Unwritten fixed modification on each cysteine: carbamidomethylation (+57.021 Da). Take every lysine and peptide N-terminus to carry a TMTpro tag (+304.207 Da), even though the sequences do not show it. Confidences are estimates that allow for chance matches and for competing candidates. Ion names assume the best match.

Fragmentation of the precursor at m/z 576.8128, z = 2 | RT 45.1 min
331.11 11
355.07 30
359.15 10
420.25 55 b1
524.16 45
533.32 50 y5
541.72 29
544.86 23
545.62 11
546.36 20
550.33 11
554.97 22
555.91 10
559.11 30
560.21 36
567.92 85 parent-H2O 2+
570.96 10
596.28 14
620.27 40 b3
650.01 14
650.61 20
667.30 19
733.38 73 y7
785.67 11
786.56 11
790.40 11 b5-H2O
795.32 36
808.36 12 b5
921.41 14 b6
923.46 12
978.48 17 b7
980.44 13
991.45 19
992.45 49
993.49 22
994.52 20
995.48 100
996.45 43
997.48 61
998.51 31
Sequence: DAESTLGR (confidence 98%)
Mods: only the fixed ones
Elemental formula: C41[13C]7H82N12[15N]2O18
Monoisotopic mass: 1151.6107 Da
Precursor mass error: +0.3 ppm
Matched intensity: 31%
Cleavages seen: 5 of 7
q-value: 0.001
Species: Homo sapiens
Neutral mass: 1151.611 Da

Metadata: Sample organism: Homo sapiens. The sample: strain: HEK293; material: streptavidin pulldown of cell lysate; extract: biotinylated proteins (BASU proximity labelling, streptavidin enrichment); mixed conditions: ZIKV sfRNA-BoxB or control RNA motif, Zika virus or mock infection. The protein sample was treated with trypsin for digestion. Instrument: Q Exactive HF (fragmentation by CID). The fragment scans are low resolution (about ±0.5 m/z).